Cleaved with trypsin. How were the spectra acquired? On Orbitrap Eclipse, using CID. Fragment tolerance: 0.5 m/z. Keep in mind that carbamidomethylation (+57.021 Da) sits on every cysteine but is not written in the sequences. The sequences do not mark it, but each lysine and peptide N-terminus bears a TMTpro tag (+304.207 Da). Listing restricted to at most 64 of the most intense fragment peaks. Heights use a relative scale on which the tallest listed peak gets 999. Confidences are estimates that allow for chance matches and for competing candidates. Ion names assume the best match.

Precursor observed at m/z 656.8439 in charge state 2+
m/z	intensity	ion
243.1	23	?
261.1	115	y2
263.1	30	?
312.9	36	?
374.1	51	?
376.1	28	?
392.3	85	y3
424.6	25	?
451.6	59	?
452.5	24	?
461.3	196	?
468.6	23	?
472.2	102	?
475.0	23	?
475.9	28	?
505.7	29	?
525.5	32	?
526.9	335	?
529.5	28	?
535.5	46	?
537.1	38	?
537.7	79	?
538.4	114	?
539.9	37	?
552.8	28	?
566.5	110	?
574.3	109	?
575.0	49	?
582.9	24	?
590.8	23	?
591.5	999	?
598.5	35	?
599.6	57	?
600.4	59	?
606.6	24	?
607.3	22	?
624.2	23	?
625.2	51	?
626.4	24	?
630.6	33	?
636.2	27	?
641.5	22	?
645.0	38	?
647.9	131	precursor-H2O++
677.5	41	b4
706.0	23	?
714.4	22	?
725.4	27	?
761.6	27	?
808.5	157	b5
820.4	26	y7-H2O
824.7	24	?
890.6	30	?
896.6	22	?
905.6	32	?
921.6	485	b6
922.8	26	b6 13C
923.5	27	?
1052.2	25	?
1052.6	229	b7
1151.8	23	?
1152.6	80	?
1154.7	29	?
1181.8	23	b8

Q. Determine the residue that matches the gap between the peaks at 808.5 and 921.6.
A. Gap: 113.1 | Match: leucine or isoleucine (L/I) | Residue mass: 113.1

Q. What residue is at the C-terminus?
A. Leucine or isoleucine [L/I].

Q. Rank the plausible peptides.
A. AVSDMIMEL
Certainty: confident

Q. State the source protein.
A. Structural maintenance of chromosomes protein 3 (Smc3, Q9CW03), residues 1156 to 1164.